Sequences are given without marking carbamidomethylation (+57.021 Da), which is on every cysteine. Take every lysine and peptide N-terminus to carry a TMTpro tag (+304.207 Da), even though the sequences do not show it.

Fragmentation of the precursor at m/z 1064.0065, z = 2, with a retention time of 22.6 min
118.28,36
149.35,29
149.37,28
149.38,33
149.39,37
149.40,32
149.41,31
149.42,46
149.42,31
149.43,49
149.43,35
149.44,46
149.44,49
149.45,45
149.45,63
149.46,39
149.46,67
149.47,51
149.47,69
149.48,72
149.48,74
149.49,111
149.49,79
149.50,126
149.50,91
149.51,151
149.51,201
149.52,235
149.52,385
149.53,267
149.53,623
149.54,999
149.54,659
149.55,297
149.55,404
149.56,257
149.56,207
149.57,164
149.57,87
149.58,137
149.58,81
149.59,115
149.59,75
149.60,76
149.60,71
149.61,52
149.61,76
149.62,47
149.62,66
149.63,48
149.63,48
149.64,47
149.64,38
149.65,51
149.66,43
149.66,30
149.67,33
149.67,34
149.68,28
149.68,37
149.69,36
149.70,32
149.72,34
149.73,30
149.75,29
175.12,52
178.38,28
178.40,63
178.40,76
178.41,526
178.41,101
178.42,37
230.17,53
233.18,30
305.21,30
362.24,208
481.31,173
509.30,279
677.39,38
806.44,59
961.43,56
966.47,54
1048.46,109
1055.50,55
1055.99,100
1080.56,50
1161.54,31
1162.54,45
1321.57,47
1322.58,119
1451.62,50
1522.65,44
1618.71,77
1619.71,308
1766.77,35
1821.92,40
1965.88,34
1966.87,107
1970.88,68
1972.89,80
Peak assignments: b2 at 509.30; b1 at 362.24; a2 at 481.31; y9 at 1048.46; p-NH3++ M+1 at 1055.99; y14 at 1618.71; b5 at 806.44; y8 at 961.43; p-NH3++ at 1055.50; b6 at 966.47; y1 at 175.12; y11 at 1321.57; b4 at 677.39; y10 at 1161.54; intact tag at 305.21
Proposed peptide: GFPAECISGNMNQNQR
Posterior probability: 90%
Chemical formula: C81[13C]7H140N26[15N]2O29S2
Monoisotopic mass: 2125.9958 Da
Precursor mass error: +1.2 ppm
Share of listed intensity explained: 12%
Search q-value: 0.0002
Protein match: Probable ATP-dependent RNA helicase DDX20 (DDX20, Q9UHI6)
Protein's organism: Homo sapiens
Neutral mass: 2125.998 Da

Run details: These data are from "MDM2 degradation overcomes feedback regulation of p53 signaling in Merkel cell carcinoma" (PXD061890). Biological source: Homo sapiens. Cleaved with trypsin. MS2 spectra: HCD, acquired on Orbitrap Fusion Lumos.